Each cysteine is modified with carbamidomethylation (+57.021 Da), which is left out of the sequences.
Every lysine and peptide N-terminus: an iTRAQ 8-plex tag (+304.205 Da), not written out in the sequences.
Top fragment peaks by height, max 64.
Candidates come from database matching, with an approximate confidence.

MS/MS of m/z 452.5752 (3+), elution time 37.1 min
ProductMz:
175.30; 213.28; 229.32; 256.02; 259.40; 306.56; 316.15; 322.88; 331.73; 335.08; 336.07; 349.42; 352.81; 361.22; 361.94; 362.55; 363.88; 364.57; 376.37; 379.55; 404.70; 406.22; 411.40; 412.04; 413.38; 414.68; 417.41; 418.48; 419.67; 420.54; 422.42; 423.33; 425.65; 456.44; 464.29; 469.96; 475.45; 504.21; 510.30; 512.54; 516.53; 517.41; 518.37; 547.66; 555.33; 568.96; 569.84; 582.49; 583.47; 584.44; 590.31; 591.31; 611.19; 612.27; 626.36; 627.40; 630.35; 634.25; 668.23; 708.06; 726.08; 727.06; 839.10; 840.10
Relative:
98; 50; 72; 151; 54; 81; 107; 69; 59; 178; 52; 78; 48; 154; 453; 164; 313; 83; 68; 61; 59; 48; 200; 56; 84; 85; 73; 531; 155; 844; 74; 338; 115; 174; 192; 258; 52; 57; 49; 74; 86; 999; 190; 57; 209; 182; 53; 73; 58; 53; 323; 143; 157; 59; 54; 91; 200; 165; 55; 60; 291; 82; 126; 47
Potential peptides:
#1 LVLDM[Oxidation]DSSR (confidence 0.99)
Theoretical neutral mass: 1354.7069 Da; Error: -2.3 ppm; Intensity explained: 46%; Observed mass: 1354.704 Da
Explained peaks: y4 = 464.29; y5 = 611.19; y5 2+ = 306.56; y6 = 726.08; y6 2+ = 363.88; y7 2+ = 420.54; y8 2+ = 469.96; b1 = 418.48; b2 = 517.41; b3 = 630.35; b6 2+ = 504.21; y3 2+ or y1 = 175.30; b1 13C = 419.67; b2 13C = 518.37; y5 13C = 612.27; y6 13C = 727.06

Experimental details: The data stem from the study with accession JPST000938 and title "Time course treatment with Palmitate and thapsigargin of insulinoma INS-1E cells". Sample species: Rattus rattus. Peptides were generated by digestion with trypsin. Which instrument and fragmentation? LTQ Orbitrap Velos and CID. Fragment m/z values are accurate only to about 0.5.